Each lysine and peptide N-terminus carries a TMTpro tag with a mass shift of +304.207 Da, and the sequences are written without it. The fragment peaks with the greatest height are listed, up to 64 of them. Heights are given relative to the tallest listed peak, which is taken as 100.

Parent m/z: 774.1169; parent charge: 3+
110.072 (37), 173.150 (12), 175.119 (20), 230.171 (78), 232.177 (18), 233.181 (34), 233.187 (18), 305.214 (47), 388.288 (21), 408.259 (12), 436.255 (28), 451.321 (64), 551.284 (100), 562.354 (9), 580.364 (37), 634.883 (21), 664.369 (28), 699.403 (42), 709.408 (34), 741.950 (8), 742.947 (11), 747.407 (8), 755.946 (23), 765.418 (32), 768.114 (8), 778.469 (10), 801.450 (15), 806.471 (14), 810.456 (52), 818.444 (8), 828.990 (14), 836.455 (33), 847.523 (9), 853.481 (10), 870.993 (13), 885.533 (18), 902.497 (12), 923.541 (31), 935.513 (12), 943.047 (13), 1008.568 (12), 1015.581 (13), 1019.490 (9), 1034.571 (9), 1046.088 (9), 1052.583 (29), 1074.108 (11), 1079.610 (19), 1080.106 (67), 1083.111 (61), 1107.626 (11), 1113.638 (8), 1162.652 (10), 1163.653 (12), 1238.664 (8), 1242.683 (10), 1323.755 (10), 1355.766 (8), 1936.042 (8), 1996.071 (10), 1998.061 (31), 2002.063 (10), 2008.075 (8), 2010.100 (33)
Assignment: MDLTAKELTEEK
How sure: firm, 99%
Mass error: +4.8 ppm
Share of listed intensity explained: 53%
Bonds covered: 11 of 11
Protein: Malate dehydrogenase, cytoplasmic (Mdh1, P14152)
Residues: 313-324
Measured neutral mass: 2319.329 Da
Peaks accounted for: 305.214 [cleaved tag] | 408.259 [a1] | 436.255 [b1] | 451.321 [y1] | 551.284 [b2] | 562.354 [y2-H2O] | 580.364 [y2] | 634.883 [b6²⁺] | 664.369 [b3] | 699.403 [b7²⁺] | 709.408 [y3] | 742.947 [y7²⁺] | 747.407 [b4-H2O] | 755.946 [b8²⁺] | 765.418 [b4] | 768.114 [precursor-H2O³⁺] | 778.469 [y8²⁺] | 806.471 [b9²⁺] | 810.456 [y4] | 818.444 [b5-H2O] | 828.990 [y9²⁺] | 836.455 [b5] | 870.993 [b10²⁺] | 885.533 [y10²⁺] | 923.541 [y5] | 935.513 [b11²⁺] | 943.047 [y11²⁺] | 1034.571 [y6-H2O] | 1052.583 [y6]

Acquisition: organism=Mus musculus. Sample details: material: heart tissue; fraction: 40. Protein cleavage by trypsin. Instrument used: Q Exactive HF. Fragmentation used: HCD.